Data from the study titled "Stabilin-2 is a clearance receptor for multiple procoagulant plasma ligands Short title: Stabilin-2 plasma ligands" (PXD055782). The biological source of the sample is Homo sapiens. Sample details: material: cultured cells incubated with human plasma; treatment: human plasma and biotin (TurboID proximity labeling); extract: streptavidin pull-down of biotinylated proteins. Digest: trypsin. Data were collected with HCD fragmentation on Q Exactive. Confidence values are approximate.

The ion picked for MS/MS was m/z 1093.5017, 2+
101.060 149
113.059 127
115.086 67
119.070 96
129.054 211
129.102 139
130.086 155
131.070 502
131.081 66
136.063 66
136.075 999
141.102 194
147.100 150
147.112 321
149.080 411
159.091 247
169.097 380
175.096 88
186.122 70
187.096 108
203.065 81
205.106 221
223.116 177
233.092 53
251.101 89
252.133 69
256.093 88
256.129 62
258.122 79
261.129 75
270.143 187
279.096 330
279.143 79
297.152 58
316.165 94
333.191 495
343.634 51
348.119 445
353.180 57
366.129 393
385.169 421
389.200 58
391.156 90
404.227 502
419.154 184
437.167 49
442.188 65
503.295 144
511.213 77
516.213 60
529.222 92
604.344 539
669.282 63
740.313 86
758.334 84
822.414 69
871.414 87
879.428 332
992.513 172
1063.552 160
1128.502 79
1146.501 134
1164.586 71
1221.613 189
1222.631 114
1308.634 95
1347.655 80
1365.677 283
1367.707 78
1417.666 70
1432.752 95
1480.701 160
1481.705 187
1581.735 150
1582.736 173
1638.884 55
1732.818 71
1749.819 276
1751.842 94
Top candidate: not identified